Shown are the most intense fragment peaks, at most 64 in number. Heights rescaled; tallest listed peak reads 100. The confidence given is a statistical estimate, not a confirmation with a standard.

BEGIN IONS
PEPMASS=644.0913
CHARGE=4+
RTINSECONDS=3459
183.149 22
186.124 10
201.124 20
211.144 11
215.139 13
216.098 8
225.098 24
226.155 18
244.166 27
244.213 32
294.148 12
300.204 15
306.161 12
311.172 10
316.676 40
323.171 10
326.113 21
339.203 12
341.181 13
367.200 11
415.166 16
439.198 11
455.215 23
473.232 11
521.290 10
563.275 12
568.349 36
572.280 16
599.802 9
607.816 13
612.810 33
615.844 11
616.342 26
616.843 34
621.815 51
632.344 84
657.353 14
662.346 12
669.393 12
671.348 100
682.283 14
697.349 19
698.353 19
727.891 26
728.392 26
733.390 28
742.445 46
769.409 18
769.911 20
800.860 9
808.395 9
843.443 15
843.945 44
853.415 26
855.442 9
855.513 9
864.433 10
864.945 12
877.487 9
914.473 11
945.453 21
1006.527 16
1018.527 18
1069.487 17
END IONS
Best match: HSVEVAQGHPTVVITN[Deamidated]GLTPLQM[Oxidation]K
How sure: 0.95
Modifications: deamidation on N16 and oxidation on M23 | Molecular formula: C112H185N31O36S | Monoisotopic mass: 2572.3319 Da | Precursor error: +1.6 ppm | Cleavages seen: 12 of 23 | Source protein: Actin, putative (EHI_008780, C4M0P2) | Residues: 501-524 | Organism: Entamoeba histolytica | Neutral mass: 2572.336 Da
Fragment ions:
internal-PL-CO	183.149
internal-TV	201.124
internal-PL	211.144
internal-IT	215.139
b2	225.098
y2	294.148
y5²⁺	316.676
internal-PLQ	339.203
y6²⁺	367.200
b9²⁺	473.232
b11-H2O²⁺	563.275
y5-CH4SO	568.349
b11²⁺	572.280
b12-H2O²⁺	612.810
b12²⁺	621.815
y5	632.344
b13-H2O²⁺	662.346
y6-CH4SO	669.393
b13²⁺	671.348
b14²⁺	727.891
b14²⁺ iso1	728.392
y6	733.390
b15-H2O²⁺	769.409
b15-H2O²⁺ iso1	769.911
b8	808.395
b17-H2O²⁺	855.442
b17²⁺	864.433
b9	945.453
y9	1018.527

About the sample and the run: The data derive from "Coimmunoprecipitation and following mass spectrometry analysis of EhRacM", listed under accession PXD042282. Taxon: Entamoeba histolytica HM-1:IMSS. Recorded for this sample: strain: HM-1:IMSS; material: trophozoites; genotype: HA-EhRacM overexpression; treatment: DSP crosslinking; medium: BIS medium; extract: anti-HA co-immunoprecipitation eluate. Protease used: trypsin. What were the spectra measured on? Orbitrap Fusion Lumos.